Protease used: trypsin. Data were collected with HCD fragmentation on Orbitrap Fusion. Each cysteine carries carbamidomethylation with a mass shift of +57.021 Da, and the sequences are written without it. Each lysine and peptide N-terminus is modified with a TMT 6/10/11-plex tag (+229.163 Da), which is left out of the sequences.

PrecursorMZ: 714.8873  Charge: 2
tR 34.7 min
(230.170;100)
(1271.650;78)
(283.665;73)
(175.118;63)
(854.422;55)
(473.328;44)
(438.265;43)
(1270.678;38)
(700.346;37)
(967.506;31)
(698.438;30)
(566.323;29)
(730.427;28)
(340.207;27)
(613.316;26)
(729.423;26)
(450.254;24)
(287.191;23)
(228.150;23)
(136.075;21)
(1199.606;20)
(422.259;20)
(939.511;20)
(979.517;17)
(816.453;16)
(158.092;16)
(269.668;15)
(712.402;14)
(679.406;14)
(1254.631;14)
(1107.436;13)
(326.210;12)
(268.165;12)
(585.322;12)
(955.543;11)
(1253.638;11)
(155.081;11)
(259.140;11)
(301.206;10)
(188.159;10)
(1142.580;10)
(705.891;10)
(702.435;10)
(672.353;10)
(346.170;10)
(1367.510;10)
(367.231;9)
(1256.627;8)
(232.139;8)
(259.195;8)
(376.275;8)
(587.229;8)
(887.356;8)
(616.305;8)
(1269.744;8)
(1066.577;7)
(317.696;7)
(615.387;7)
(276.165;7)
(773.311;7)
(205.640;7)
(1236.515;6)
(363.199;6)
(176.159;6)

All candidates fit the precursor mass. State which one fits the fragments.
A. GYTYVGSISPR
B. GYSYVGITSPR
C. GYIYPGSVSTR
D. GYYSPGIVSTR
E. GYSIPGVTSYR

Candidate D: GYYSPGIVSTR. b and y ions matched in the spectrum: 5 for A, 7 for B, 9 for C, 14 for D and 5 for E.

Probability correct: 99%
Fragment matches: 136.075 (imm(Y)), 158.092 (y1-NH3), 175.118 (y1), 230.170 (tag ion), 259.140 (y2-NH3), 259.195 (a1), 268.165 (int(PGI)), 276.165 (y2), 287.191 (b1), 346.170 (y3-NH3), 363.199 (y3), 367.231 (int(PGIV)), 422.259 (a2), 450.254 (b2), 585.322 (a3), 613.316 (b3), 672.353 (a4), 700.346 (b4), 712.402 (y7-NH3), 729.423 (y7), 816.453 (y8), 854.422 (b6), 939.511 (a7), 967.506 (b7), 979.517 (y9), 1066.577 (b8), 1142.580 (y10)